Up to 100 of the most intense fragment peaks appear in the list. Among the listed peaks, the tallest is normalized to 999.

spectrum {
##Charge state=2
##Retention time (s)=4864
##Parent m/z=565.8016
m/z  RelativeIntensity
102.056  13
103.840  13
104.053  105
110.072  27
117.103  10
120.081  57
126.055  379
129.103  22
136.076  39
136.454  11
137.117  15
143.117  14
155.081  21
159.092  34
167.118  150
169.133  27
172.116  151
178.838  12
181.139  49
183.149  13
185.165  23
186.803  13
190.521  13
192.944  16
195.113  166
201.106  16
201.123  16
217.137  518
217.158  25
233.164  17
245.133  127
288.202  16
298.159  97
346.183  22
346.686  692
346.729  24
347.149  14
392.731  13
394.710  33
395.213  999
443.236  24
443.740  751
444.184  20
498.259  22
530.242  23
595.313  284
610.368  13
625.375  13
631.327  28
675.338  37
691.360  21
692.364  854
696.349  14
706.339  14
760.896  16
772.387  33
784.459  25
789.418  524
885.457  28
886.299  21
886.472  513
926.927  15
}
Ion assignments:
* 181.139 = y1 +R[+6.0201]
* 498.259 = y3 +MW
* 595.313 = y4 +P
* 298.159 = y4²⁺
* 692.364 = y5 +P
* 346.686 = y5²⁺
* 789.418 = y6 +P
* 395.213 = y6²⁺
* 886.472 = y7 +P
* 443.740 = y7²⁺
* 245.133 = b2 +ML
* 675.338 = y5-NH3
* 772.387 = y6-NH3
* 217.137 = a2
* 167.118 = internal PP-CO
* 195.113 = internal PP
* 706.339 = internal PPPPMW
* 104.053 = imm M
* 159.092 = imm W
Suggested sequence: MLPPPPMWR[+6.0201] (confidence 99%)
Elemental formula: C47[13C]6H81N13O10S2 | Monoisotopic mass: 1129.5872 Da | Intensity explained: 82% | Cleavages seen: 6 of 8 | Protein's organism: Homo sapiens | Observed mass: 1129.589 Da

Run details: The sample originates from Homo sapiens. Recorded for this sample: strain: SNU-1; material: cells; health: stomach cancer; fraction: fraction 7. Enzyme: trypsin. How were the spectra acquired? On Q Exactive, using HCD.